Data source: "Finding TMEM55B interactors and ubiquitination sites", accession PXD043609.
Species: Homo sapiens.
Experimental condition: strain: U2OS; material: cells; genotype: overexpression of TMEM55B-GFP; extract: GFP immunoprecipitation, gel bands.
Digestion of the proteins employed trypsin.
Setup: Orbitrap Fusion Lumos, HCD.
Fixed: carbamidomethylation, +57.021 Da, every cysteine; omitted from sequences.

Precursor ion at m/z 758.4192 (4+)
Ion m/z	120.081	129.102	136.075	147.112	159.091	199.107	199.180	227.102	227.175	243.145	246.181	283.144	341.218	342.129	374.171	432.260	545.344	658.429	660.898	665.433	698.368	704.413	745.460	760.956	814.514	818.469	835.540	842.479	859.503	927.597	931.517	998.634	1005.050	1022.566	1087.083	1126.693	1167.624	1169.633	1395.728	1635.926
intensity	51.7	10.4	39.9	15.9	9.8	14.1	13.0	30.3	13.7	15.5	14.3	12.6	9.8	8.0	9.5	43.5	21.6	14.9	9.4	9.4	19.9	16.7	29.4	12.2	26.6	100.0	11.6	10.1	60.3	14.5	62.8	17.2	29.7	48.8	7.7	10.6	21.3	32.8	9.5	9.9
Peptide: ILNKPVGLKDLESIDPEFYNSLIWVK - confident, 99%
Mods: none; Molecular formula: C143H224N32O40; Precursor mass error: -0.0 ppm; Backbone bonds with an ion: 17 of 25; Species: Homo sapiens; Neutral mass: 3029.648 Da; Residues whose order the peaks leave open: K4-V6, G7-L8, K9-E12, P16-E17
Ion assignments: 120.08 = imm. F, 129.10 = y1-H2O, 136.08 = imm. Y, 147.11 = y1, 159.09 = imm. W, 199.11 = internal PE-CO, 199.18 = a2, 227.10 = internal PE, 227.18 = b2, 243.15 = internal NK, 246.18 = y2, 341.22 = b3, 342.13 = internal DPE, 374.17 = internal PEF, 432.26 = y3, 545.34 = y4, 658.43 = y5, 660.90 = b12++, 665.43 = b6, 698.37 = y11++, 704.41 = b13++, 745.46 = y6, 760.96 = b14++, 818.47 = b15++, 835.54 = b8, 842.48 = y7-NH3, 859.50 = y7, 931.52 = b17++, 1005.05 = b18++, 1022.57 = y8, 1169.63 = y9, 1395.73 = y11, 1635.93 = b15